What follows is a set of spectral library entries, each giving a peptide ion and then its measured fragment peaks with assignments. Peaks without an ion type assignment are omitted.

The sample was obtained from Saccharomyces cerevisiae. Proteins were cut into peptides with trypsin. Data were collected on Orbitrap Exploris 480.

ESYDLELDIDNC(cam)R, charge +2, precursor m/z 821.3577
102.055  36 "a1"
136.076  598 "imm. Y"
175.119  57 "y1"
189.087  53 "a2"
199.072  116 "b2-18"
201.123  69 "internal DL-28"
215.141  52 "internal LE-28"
217.082  116 "b2"
229.119  74 "internal DL"
243.135  113 "internal LE"
251.104  70 "internal SY"
279.098  171 "internal YD"
318.124  35 "y2-17"
335.152  38 "y2"
358.162  42 "internal DLE"
362.135  150 "b3-18"
366.128  153 "internal SYD"
432.166  48 "y3-17"
449.191  299 "y3"
477.160  347 "b4-18"
495.168  149 "b4"
564.215  223 "y4"
590.246  102 "b5-18"
608.262  77 "b5"
660.274  52 "y5-17"
677.302  532 "y5"
719.289  51 "b6-18"
792.331  817 "y6"
905.415  971 "y7"
1016.445  102 "y8-18"
1017.432  47 "y8-17"
1034.455  1000 "y8"
1147.544  356 "y9"
1262.575  394 "y10"
1425.628  75 "y11"
Match confidence: 99%

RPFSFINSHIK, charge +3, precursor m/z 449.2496
110.071  237 "imm. H"
112.087  24 "imm. R-17"
120.081  1000 "imm. F"
129.102  270 "y1-18"
130.086  118 "y1-17"
147.113  213 "y1"
207.088  29 "internal SH-18"
223.155  62 "internal HI-28"
225.098  70 "internal SH"
251.151  71 "internal HI"
254.161  79 "b2"
260.198  82 "y2"
321.131  96 "internal NSH-18"
338.184  44 "internal SHI"
339.142  238 "internal NSH"
397.258  79 "y3"
401.233  106 "b3"
443.247  37 "p-18^3+"
452.223  164 "internal INSH"
460.264  115 "a4"
470.251  210 "b4-18"
484.287  127 "y4"
488.262  537 "b4"
580.321  35 "y5-18"
581.303  155 "y5-17"
598.331  529 "y5"
607.336  558 "a5"
617.322  52 "b5-18"
635.329  933 "b5"
711.413  180 "y6"
720.423  61 "a6"
748.415  69 "b6"
858.486  53 "y7"
949.500  49 "b8"
Match confidence: 99%

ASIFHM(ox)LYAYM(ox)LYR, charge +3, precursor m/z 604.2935
110.071  210 "imm. H"
120.081  338 "imm. F"
131.082  123 "a2"
136.076  1000 "imm. Y"
175.119  191 "y1"
201.124  153 "internal SI"
254.151  130 "b3-18"
285.101  101 "internal HM(ox)"
285.137  108 "internal FH"
338.178  83 "y2"
451.267  330 "y3"
534.302  313 "y4-64"
545.255  99 "internal IFHM(ox)"
598.304  260 "y4"
696.833  93 "y10^2+"
703.321  193 "b6"
752.407  103 "b7-64"
761.363  348 "y5"
768.409  345 "y6-64"
816.404  250 "b7"
832.405  260 "y6"
979.463  157 "b8"
1044.557  171 "y8-64"
1050.511  105 "b9"
1108.540  156 "y8"
1191.590  181 "y9-64"
Match confidence: 99%